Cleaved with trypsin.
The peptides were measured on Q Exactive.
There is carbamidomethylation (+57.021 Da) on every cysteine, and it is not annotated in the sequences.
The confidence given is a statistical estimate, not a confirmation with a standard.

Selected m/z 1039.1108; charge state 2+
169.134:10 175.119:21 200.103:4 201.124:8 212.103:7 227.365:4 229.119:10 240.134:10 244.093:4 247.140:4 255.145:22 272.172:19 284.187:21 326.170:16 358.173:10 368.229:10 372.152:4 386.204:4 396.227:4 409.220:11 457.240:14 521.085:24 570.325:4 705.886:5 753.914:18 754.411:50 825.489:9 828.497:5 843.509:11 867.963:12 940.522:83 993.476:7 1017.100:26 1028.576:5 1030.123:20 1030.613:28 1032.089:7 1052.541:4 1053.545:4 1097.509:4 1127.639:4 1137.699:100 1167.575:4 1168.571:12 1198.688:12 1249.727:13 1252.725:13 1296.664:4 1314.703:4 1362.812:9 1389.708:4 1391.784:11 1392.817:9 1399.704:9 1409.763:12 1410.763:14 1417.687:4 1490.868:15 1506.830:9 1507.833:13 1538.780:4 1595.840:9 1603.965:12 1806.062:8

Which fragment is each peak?
y1+ 175.119
y2+ 272.172
y7+ 828.497
y10+ 1137.699
y11+ 1252.725
b4+ 358.173
b5+ 457.240
b6+ 570.325
b8+ 825.489
b9+ 940.522
b12+ 1249.727
b13+ 1362.812
b14+ 1490.868
b17+ 1806.062
y2-NH3+ 255.145
y3-NH3+ 368.229
y14-NH3+ 1603.965
b3-H2O+ 212.103
int AQ 200.103
int DPL 326.170
int SAQV 386.204

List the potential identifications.
* ASAQVLVRDPLVLQTTLPR (confidence 0.99)

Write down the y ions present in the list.
y1, y2, y7, y10 and y11.

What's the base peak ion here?
That's y10+ at m/z 1137.699, in other words the last 10 residues (PLVLQTTLPR), charge 1+.